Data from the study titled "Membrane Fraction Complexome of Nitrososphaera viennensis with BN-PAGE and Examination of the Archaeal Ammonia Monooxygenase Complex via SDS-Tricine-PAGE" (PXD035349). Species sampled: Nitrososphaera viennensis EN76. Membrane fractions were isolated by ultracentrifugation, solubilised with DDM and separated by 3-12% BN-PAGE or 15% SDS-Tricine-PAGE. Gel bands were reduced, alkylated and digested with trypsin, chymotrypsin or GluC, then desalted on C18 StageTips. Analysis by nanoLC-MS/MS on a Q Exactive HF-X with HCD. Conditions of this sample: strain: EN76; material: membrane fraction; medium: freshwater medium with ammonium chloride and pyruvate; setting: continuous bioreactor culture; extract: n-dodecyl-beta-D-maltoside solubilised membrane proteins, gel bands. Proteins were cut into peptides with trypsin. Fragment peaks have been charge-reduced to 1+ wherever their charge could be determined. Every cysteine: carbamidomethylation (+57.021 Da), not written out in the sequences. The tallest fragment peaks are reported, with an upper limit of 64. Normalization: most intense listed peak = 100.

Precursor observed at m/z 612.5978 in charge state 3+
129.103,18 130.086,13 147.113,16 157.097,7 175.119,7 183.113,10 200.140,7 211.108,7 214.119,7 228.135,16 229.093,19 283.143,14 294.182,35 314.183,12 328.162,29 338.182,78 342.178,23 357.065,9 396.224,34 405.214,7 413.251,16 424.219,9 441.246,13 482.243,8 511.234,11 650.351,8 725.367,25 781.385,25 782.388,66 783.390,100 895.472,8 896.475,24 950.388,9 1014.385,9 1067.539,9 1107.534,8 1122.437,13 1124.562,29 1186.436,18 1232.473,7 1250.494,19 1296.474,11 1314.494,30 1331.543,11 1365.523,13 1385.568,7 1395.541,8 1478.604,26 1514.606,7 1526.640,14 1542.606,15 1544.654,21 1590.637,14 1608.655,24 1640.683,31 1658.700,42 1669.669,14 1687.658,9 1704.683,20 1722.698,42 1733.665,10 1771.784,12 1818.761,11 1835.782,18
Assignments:
y1-H2O	129.103
y1-NH3	130.086
y1	147.113
a2	200.140
b2-NH3	211.108
b2	228.135
y2	294.182
a3	314.183
NNV internal	328.162
b3	342.178
y3-H2O	405.214
a4	413.251
b4-NH3	424.219
b4	441.246
y5	650.351
b9-CH4SO	950.388
b9	1014.385
b11-CH4SO	1122.437
b11	1186.436
y11-CH4SO	1232.473
b12-CH4SO	1250.494
y11	1296.474
b12	1314.494
y12-CH4SO	1331.543
y12	1395.541
b14-CH4SO	1478.604
a14	1514.606
b14	1542.606
y14-CH4SO	1544.654
y14-H2O	1590.637
y14	1608.655
y15-CH4SO	1658.700
y15-H2O	1704.683
y15	1722.698
parent	1835.782
First choice: INNVVSM[Oxidation]SDGDQVEFK and a calcium ion in place of two protons (+37.947 Da), position not fixed by the fragments
Confidence in the match: 90%
Protein: Uncharacterized protein (NVIE_016740, A0A060HS03)
Protein positions: 558-573
Protein's organism: Nitrososphaera viennensis